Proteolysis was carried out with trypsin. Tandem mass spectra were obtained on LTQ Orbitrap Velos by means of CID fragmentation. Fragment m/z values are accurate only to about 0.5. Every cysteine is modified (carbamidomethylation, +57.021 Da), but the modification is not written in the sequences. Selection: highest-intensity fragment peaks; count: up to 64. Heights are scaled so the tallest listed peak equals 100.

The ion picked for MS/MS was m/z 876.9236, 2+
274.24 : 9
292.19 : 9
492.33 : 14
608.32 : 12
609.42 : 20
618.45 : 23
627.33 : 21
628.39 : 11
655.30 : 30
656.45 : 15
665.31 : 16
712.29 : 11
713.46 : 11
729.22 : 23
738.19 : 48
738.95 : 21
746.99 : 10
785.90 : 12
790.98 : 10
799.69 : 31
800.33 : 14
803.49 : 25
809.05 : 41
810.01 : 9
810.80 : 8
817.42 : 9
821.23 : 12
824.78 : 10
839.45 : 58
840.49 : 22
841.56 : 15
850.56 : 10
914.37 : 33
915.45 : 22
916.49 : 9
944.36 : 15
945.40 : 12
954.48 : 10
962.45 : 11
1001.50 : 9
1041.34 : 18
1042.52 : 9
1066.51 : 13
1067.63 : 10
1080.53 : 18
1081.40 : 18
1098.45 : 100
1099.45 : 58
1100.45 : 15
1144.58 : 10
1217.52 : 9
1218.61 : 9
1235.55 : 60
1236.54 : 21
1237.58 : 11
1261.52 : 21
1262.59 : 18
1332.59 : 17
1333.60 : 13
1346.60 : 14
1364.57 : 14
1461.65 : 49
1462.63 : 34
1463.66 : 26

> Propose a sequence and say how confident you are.
FLQEHGSDSFLAEHK[+8.0142]
P(correct): 99%

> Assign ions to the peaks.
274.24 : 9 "y(2)-H2O"
292.19 : 9 "y(2)"
492.33 : 14 "y(4)"
608.32 : 12 "none"
609.42 : 20 "none"
618.45 : 23 "y(11)++"
627.33 : 21 "a(5)"
628.39 : 11 "none"
655.30 : 30 "b(5)"
656.45 : 15 "b(5) 13C"
665.31 : 16 "none"
712.29 : 11 "b(6)"
713.46 : 11 "none"
729.22 : 23 "none"
738.19 : 48 "none"
738.95 : 21 "none"
746.99 : 10 "y(13)++"
785.90 : 12 "none"
790.98 : 10 "none"
799.69 : 31 "b(14)++"
800.33 : 14 "none"
803.49 : 25 "y(14)++"
809.05 : 41 "none"
810.01 : 9 "none"
810.80 : 8 "none"
817.42 : 9 "none"
821.23 : 12 "none"
824.78 : 10 "none"
839.45 : 58 "y(7)"
840.49 : 22 "y(7) 13C"
841.56 : 15 "none"
850.56 : 10 "none"
914.37 : 33 "b(8)"
915.45 : 22 "b(8) 13C"
916.49 : 9 "none"
944.36 : 15 "none"
945.40 : 12 "none"
954.48 : 10 "y(8)"
962.45 : 11 "none"
1001.50 : 9 "b(9)"
1041.34 : 18 "y(9)"
1042.52 : 9 "y(9) 13C"
1066.51 : 13 "none"
1067.63 : 10 "none"
1080.53 : 18 "y(10)-H2O"
1081.40 : 18 "none"
1098.45 : 100 "y(10)"
1099.45 : 58 "y(10) 13C"
1100.45 : 15 "none"
1144.58 : 10 "none"
1217.52 : 9 "y(11)-H2O"
1218.61 : 9 "none"
1235.55 : 60 "y(11)"
1236.54 : 21 "y(11) 13C"
1237.58 : 11 "none"
1261.52 : 21 "b(11)"
1262.59 : 18 "b(11) 13C"
1332.59 : 17 "b(12)"
1333.60 : 13 "b(12) 13C"
1346.60 : 14 "y(12)-H2O"
1364.57 : 14 "y(12)"
1461.65 : 49 "b(13)"
1462.63 : 34 "b(13) 13C"
1463.66 : 26 "none"

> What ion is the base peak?
m/z 1098.45 is identified as y(10), representing the last 10 residues (GSDSFLAEHK), charge 1+.

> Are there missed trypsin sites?
Count: 0.